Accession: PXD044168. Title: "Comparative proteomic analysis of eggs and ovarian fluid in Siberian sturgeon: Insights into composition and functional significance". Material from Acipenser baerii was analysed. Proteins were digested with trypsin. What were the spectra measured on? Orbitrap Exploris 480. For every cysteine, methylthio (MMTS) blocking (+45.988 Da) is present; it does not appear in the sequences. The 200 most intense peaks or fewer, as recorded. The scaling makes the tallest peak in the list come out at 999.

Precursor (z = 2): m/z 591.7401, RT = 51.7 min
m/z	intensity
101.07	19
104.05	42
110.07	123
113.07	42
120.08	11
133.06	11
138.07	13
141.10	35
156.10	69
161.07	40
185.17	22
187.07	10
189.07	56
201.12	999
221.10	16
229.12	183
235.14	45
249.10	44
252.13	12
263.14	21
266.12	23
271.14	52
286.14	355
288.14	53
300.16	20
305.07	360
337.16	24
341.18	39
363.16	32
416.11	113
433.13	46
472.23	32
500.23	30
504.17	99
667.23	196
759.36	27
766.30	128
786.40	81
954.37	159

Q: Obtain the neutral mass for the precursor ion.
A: Neutral mass: 1181.466 Da; formula: (m/z − 1.00728) × 2.

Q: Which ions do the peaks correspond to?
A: Q immonium 101.07, M immonium 104.05, H immonium 110.07, int(GM-CO) 161.07, int(GM) 189.07, a2 201.12, b2 229.12, int(VY) 263.14, int(QH) 266.12, b3 286.14, int(GMV) 288.14, y2 305.07, int(AQH) 337.16, int(YAQ) 363.16, y3 433.13, int(YAQH) 500.23, y4 504.17, y5 667.23, y6 766.30, y8 954.37

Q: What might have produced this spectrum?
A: DIGMVYAQHC (0.99)

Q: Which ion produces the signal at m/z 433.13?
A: mz=433.13; ion=y3; description=the last 3 residues (QHC), charge 1+

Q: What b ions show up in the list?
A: b2 and b3.

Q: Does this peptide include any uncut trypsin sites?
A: Zero.